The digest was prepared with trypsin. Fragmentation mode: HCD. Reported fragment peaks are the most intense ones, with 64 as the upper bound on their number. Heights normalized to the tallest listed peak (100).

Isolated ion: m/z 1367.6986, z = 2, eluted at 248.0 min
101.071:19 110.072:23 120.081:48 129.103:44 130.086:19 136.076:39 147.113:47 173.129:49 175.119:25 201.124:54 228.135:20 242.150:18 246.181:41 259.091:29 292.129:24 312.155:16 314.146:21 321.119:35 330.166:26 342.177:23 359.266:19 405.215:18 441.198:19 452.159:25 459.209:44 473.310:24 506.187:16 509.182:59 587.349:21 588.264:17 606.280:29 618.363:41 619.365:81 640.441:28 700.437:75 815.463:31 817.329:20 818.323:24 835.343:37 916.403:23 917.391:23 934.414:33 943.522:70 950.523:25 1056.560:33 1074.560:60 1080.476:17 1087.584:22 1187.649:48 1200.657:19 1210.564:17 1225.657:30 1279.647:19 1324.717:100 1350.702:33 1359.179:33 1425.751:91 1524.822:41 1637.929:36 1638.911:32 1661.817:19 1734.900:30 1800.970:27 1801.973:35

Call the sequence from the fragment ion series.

The neutral mass calculated from the precursor m/z 1367.6986 and charge 2+ is 2733.383 Da.

In the y series, reading runs from the C-terminus and begins at water plus a proton (19.018):
y1 147.113: +128.095 = K
y2 246.181: +99.068 = V
y3 359.266: +113.085 = L/I
y4 473.310: +114.044 = N
y5 587.349: +114.039 = N
y6 700.437: +113.088 = L/I
y7 815.463: +115.026 = D
y(n) 943.522: +128.059 = a mass that would fit Q, or A + G
y(n) 1074.560: +131.038 = M
y(n) 1187.649: +113.089 = L/I
y(n) 1324.717: +137.068 = H
y(n) 1425.751: +101.034 = T
y(n) 1524.822: +99.071 = V
y(n) 1800.970: +276.148 = a mass that would fit L/I + Y
Subtracting the last y ion from MH+: 933.42 = a stretch of undetermined residues

The b-ion series, read from the N-terminus, with a start of 1.007 (one proton):
b2 201.124: +200.117 = a mass that would fit L/I + S, or T + V
b3 330.166: +129.042 = E
b4 459.209: +129.043 = E
b5 606.280: +147.071 = F
b7 835.343: +229.063 = a mass that would fit D + N
b8 934.414: +99.071 = V
b10 1210.564: +276.150 = a mass that would fit L/I + Y

So far the sequence reads [200.117]EEF[229.063]V[276.150]VTHLM[128.059]DLNNLVK, with masses in place of the unread parts. L stands for leucine or isoleucine, which have the same mass.

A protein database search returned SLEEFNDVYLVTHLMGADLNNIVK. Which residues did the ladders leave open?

The gap of 200.117 is SL, calculated 200.116.
The gap of 229.063 is ND, calculated 229.070.
The gap of 276.150 is YL, calculated 276.147.
The gap of 128.059 is GA, calculated 128.059.
Total: 2733.368 Da calculated, 2733.383 Da from the precursor.

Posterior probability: 0.99
Fragment annotation: imm H = 110.072, imm F = 120.081, y(1)-H2O = 129.103, y(1)-NH3 = 130.086, imm Y = 136.076, y(1) = 147.113, a(2) = 173.129, b(2) = 201.124, internal LN = 228.135, y(2) = 246.181, internal EE = 259.091, b(3)-H2O = 312.155, b(3) = 330.166, internal LNN = 342.177, y(3) = 359.266, b(4)-H2O = 441.198, b(4) = 459.209, y(4) = 473.310, internal EFND = 506.187, y(5) = 587.349, b(5)-H2O = 588.264, b(5) = 606.280, y(6) = 700.437, y(7) = 815.463, b(7)-NH3 = 818.323, b(7) = 835.343, b(8)-H2O = 916.403, b(8)-NH3 = 917.391, b(8) = 934.414, y(9) = 943.522, y(17)++ = 950.523, y(10)-H2O = 1056.560, y(10) = 1074.560, y(11) = 1187.649, b(10) = 1210.564, y(12) = 1324.717, precursor-NH3++ = 1359.179, y(13) = 1425.751, y(14) = 1524.822, y(16) = 1800.970, y(16) iso1 = 1801.973